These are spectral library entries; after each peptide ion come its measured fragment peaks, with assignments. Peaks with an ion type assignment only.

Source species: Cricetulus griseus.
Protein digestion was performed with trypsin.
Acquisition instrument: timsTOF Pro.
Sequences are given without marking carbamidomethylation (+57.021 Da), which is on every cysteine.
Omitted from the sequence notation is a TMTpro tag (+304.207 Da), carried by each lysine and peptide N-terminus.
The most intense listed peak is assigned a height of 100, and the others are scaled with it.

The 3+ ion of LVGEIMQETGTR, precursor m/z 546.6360
104.054 13 = immonium M
259.139 4 = y2-17
276.164 3 = y2
305.214 10 = cleaved tag
315.178 48 = y3-18
316.160 2 = y3-17
390.304 19 = a1
416.222 2 = y4-18
417.207 4 = y4-17
418.298 41 = b1
434.235 23 = y4
489.370 5 = a2
517.365 29 = b2
563.278 31 = y5
574.388 39 = b3
673.324 8 = y6-18
674.308 26 = y6-17
675.434 36 = a4
691.334 58 = y6
703.429 100 = b4
788.519 7 = a5
804.373 2 = y7-18
816.513 11 = b5
822.380 35 = y7
ID confidence: very strong

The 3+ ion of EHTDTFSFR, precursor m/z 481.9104
110.072 84 = immonium H
120.081 100 = immonium F
158.094 8 = y1-17
392.190 1 = y3-17
406.262 5 = a1
409.220 2 = y3
434.259 13 = b1
539.256 1 = y4-17
556.285 2 = y4
640.317 2 = y5-17
657.336 6 = y5
769.390 2 = b4-18
772.364 6 = y6
873.413 3 = y7
1010.468 1 = y8
ID confidence: very strong

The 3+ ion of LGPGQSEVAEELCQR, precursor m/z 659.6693
175.120 59 = y1
305.217 32 = cleaved tag
390.306 12 = a1
418.302 31 = b1
446.183 8 = y3-17
463.207 19 = y3
475.322 97 = b2
576.293 26 = y4
629.395 71 = b4
705.334 36 = y5
757.451 41 = b5
834.378 40 = y6
844.486 22 = b6
905.416 100 = y7
973.528 25 = b7
1004.481 43 = y8
1133.532 8 = y9
1220.549 10 = y10
ID confidence: very strong